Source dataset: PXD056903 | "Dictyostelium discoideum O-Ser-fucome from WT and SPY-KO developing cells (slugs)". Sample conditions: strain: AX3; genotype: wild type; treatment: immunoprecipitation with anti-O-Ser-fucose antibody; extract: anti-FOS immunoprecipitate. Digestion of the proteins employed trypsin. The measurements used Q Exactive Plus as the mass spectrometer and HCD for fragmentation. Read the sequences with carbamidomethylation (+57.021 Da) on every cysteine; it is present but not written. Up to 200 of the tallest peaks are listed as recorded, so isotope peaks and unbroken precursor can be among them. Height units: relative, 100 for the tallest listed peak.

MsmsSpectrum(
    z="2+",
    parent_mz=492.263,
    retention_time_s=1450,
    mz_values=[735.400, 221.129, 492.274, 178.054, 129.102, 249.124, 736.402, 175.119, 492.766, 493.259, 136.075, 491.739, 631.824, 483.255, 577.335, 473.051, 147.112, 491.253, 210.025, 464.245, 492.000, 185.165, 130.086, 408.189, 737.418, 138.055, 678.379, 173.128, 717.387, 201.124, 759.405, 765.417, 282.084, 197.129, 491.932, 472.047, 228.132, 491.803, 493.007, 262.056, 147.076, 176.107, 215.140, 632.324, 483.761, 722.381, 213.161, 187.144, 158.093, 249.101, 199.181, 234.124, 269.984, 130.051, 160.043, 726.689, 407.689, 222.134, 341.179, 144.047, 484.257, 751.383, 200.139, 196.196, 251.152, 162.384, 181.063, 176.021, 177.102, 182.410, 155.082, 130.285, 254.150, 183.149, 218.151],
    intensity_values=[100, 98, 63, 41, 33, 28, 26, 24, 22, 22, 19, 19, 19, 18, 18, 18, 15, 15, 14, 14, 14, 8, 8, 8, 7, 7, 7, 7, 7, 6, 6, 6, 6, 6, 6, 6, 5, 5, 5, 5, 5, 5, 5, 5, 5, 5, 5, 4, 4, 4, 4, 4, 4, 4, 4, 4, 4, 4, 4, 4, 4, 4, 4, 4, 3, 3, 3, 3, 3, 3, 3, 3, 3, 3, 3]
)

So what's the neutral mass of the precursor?
It is 982.511 Da, since (m/z − 1.00728) × 2 gives that value.

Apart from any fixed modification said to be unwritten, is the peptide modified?
No, none.

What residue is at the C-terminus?
Arginine, symbol R.

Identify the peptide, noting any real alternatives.
TFGTLSTTR (0.98)

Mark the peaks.
175.119 y1 +R
464.245 y4 +STT
577.335 y5 +L
678.379 y6 +T
735.400 y7 +G
249.124 b2 +TF
158.093 y1-NH3
717.387 y7-H2O
221.129 a2
483.255 p-H2O^2
173.128 int LS-CO
187.144 int TL-CO
197.129 int TL-H2O
201.124 int LS
215.140 int TL
222.134 a2 13C
483.761 p-H2O^2 13C
736.402 y7 13C